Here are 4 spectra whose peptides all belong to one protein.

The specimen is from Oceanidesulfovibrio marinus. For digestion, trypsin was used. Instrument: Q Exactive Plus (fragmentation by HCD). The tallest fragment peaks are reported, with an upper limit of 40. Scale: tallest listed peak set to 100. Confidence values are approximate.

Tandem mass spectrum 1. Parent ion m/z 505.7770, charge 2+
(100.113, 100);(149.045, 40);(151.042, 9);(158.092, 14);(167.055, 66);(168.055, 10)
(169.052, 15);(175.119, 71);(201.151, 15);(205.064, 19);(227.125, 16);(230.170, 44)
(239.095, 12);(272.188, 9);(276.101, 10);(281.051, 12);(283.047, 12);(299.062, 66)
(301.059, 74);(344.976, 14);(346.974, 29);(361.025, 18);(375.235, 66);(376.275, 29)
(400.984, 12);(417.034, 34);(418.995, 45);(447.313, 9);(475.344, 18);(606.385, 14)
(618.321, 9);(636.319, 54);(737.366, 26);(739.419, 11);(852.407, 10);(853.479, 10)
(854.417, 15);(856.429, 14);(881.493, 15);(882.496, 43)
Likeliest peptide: [TMT6plex]-YGADTVR
Probability: 98%
Ion assignments:
mz,ion
175.119,y(1)
375.235,y(3)
618.321,y(6)
636.319,b(4)
737.366,b(5)
158.092,y(1)-NH3
230.170,tag ion

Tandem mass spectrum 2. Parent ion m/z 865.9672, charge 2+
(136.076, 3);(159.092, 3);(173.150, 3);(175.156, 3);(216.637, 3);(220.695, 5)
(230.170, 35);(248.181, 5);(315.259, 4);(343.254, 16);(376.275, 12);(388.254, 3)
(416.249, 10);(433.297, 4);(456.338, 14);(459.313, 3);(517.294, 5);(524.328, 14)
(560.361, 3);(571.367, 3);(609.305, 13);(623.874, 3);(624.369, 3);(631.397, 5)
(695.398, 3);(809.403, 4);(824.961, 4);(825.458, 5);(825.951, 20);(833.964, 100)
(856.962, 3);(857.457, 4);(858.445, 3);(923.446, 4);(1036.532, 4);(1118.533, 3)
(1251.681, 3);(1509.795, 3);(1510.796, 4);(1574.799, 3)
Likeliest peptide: [TMT6plex]-WTYENIATM[Oxidation]K[TMT6plex]
Probability: 99%
Ion assignments:
mz,ion
376.275,y(1)
695.398,y(4)
416.249,b(1)
517.294,b(2)
809.403,b(4)
923.446,b(5)
1036.532,b(6)
459.313,y(2)-CH4SO
560.361,y(3)-CH4SO
631.397,y(4)-CH4SO
1251.681,y(9)-CH4SO
388.254,a(1)
833.964,precursor-CH4SO^2+
856.962,precursor-H2O^2+
857.457,precursor-NH3^2+
136.076,immonium Y
159.092,immonium W
230.170,tag ion

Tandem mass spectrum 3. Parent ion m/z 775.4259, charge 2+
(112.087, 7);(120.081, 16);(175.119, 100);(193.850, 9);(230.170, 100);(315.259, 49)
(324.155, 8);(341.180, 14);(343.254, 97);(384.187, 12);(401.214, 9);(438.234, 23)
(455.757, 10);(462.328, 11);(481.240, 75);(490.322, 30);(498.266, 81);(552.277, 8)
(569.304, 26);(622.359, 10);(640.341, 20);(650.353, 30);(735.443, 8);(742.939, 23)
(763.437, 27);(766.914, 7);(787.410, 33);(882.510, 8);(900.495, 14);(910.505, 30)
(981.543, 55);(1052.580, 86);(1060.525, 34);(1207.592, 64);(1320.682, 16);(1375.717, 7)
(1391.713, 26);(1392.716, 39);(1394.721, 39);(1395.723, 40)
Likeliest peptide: [TMT6plex]-LFC[Carbamidomethyl]LFAAPPER
Probability: 99%
Ion assignments:
mz,ion
175.119,y(1)
401.214,y(3)
498.266,y(4)
569.304,y(5)
640.341,y(6)
787.410,y(7)
900.495,y(8)
1060.525,y(9)
1207.592,y(10)
343.254,b(1)
490.322,b(2)
650.353,b(3)
763.437,b(4)
910.505,b(5)
981.543,b(6)
1052.580,b(7)
1375.717,b(10)
384.187,y(3)-NH3
481.240,y(4)-NH3
552.277,y(5)-NH3
315.259,a(1)
462.328,a(2)
622.359,a(3)
735.443,a(4)
882.510,a(5)
766.914,precursor-NH3^2+
324.155,internal PPE
112.087,immonium R-NH3
120.081,immonium F
230.170,tag ion

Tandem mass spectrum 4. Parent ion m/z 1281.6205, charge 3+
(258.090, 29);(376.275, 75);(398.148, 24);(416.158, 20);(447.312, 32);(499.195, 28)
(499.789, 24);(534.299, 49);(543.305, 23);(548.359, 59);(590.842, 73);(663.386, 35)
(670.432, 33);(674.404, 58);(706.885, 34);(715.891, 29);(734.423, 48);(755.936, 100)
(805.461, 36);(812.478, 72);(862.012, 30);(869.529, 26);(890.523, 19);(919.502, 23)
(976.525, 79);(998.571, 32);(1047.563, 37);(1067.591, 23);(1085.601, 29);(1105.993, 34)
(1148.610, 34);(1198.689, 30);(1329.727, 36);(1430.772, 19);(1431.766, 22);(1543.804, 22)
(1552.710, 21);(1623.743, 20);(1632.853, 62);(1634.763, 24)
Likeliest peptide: [TMT6plex]-LVLDAQESLMTMAPC[Carbamidomethyl]SATAADC[Carbamidomethyl]ETAGNAADTAK[TMT6plex]
Probability: 99%
Ion assignments:
mz,ion
376.275,y(1)
447.312,y(2)
548.359,y(3)
663.386,y(4)
734.423,y(5)
805.461,y(6)
919.502,y(7)
976.525,y(8)
1047.563,y(9)
1148.610,y(10)
1552.710,y(13)
1623.743,y(14)
1105.993,y(20)^2+
670.432,b(4)
869.529,b(6)
998.571,b(7)
1085.601,b(8)
1198.689,b(9)
1329.727,b(10)
1430.772,b(11)
1632.853,b(13)
1067.591,b(8)-H2O
1543.804,b(12)-H2O
258.090,internal PC[Carbamidomethyl]
416.158,internal APC[Carbamidomethyl]S
1431.766,b(11) isotope

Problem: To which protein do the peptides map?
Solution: Leucine--tRNA ligase (leuS, A0ABX6NDF9).

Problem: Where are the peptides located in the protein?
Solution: WTYENIATMK (99-108), YGADTVR (601-607), LFCLFAAPPER (608-618), LVLDAQESLMTMAPCSATAADCETAGNAADTAK (640-672).

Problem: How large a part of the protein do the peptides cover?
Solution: 61 of the 836 residues, or 7%.